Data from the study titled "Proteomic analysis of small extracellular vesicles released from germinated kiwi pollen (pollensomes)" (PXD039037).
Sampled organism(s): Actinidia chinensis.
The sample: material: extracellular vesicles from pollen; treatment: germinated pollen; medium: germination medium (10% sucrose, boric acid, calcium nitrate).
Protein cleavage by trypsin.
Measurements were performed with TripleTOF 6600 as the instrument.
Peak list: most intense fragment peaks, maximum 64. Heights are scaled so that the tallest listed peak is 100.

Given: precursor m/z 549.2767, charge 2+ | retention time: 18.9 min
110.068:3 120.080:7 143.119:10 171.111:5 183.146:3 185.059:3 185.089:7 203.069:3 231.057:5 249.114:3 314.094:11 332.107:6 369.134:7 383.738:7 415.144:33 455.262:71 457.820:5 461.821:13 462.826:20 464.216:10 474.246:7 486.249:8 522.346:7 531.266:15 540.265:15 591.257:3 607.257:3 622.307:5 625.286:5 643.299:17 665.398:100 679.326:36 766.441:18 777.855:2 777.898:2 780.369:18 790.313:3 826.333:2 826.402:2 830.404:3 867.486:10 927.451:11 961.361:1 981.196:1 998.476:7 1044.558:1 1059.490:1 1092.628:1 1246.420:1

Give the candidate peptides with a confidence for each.
1) VAFTGSTETGK: almost certain, 99%

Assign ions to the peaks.
622.307: y6
679.326: y7
780.369: y8
927.451: y9
464.216: y9++
998.476: y10
171.111: b2
143.119: a2
540.265: p-H2O++
120.080: immonium F

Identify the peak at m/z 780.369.
The peak at m/z 780.369 comes from y8, that is, the last 8 residues (TGSTETGK), charge 1+.

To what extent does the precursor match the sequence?
By calculation the m/z is 549.2773, which means an error of -1.1 ppm.